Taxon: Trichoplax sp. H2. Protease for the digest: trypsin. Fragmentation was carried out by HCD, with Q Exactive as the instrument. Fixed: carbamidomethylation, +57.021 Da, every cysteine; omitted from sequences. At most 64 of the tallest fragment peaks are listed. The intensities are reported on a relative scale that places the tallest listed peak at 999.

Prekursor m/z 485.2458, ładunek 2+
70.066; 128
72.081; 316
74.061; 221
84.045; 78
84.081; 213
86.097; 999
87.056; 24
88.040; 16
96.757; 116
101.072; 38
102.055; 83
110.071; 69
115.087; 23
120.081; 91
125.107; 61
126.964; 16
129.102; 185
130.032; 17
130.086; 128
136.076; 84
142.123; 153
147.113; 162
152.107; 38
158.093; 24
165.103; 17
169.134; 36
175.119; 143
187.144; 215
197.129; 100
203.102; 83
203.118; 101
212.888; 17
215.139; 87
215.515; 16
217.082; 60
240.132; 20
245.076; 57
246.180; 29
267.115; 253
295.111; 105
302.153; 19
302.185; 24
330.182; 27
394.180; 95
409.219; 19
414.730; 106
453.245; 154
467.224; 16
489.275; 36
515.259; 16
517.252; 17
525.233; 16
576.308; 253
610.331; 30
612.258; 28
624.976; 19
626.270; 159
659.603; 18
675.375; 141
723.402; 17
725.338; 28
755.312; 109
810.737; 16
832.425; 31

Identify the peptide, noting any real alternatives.
M(+15.99)FVSSVQR
Confidence: near certain, 98%

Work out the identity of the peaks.
175.119 (y(1) +R), 489.275 (y(4) +SVQ), 576.308 (y(5) +S), 675.375 (y(6) +V), 295.111 (b(2) +M(+15.99)F), 394.180 (b(3) +V), 158.093 (y(1)-NH3), 330.182 (b(3)-CH4SO), 267.115 (a(2)), 453.245 (precursor-CH4SO(2+)), 72.081 (V immonium), 84.045 (Q-NH3 immonium), 101.072 (Q immonium), 120.081 (F immonium)

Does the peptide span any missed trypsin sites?
No missed sites.

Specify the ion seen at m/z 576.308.
The peak at m/z 576.308 comes from y(5), that is, the last 5 residues (SSVQR), charge 1+.